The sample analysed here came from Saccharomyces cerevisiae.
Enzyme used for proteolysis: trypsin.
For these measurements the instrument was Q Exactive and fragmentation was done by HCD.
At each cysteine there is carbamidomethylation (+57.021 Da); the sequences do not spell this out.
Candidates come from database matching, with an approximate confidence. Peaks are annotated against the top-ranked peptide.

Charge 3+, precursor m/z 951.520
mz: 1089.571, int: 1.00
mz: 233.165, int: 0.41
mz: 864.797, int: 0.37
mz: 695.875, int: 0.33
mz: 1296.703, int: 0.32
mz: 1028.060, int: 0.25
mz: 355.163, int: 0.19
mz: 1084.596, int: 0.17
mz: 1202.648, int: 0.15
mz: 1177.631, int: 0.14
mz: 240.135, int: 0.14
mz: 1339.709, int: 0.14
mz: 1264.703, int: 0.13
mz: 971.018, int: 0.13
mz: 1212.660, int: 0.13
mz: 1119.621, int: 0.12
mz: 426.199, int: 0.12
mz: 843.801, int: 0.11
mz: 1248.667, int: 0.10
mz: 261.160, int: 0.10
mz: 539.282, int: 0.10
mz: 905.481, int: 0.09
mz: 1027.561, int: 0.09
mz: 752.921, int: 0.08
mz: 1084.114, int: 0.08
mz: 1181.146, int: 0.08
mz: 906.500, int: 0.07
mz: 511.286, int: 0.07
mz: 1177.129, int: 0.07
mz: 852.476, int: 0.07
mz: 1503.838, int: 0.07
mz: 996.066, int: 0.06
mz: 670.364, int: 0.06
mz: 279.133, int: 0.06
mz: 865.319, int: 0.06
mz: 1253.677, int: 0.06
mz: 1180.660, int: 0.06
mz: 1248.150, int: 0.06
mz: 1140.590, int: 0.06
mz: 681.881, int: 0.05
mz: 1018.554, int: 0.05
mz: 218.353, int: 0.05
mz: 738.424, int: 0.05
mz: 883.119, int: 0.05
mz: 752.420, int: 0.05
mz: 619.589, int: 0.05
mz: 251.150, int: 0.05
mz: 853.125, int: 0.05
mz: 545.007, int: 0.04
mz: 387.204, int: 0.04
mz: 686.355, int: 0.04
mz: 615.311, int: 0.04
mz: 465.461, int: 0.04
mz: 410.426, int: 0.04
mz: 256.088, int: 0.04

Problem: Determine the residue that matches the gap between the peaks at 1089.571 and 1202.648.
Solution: Between the peaks lies a gap of 113.077, matching leucine or isoleucine (L/I), for which the residue mass is 113.084.

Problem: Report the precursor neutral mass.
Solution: Taking the proton mass 1.00728 off the m/z and then multiplying by 3 gives 2851.538 Da.

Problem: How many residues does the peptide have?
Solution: The peptide has 26 residues.

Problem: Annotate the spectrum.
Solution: {"y8": 905.481, "y10 +PS": 1089.571, "y11 +L": 1202.648, "y12 +H": 1339.709, "y12^2": 670.364, "y16^2": 906.500, "y17^2 +E": 971.018, "y18^2 +L": 1027.561, "y19^2 +L": 1084.114, "y20^2 +A": 1119.621, "y21^2 +D": 1177.129, "y22^2 +A": 1212.660, "y23^2 +A": 1248.150, "y24^2 +P": 1296.703, "y24^3": 864.797, "b2 +FL": 261.160, "b6": 615.311, "b7 +A": 686.355, "y18-18^2": 1018.554, "y22-64^2": 1180.660, "y24-64^2": 1264.703, "a2": 233.165, "PAA internal": 240.135, "LH internal": 251.150, "PAAD internal": 355.163, "PAADA internal": 426.199, "PAADAL internal": 539.282, "y21^2 13C": 1177.631}

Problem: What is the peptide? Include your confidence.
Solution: FLPAADALLEM[+15.9949]IVLHLPSPVTAQAYR (almost certain, 99%)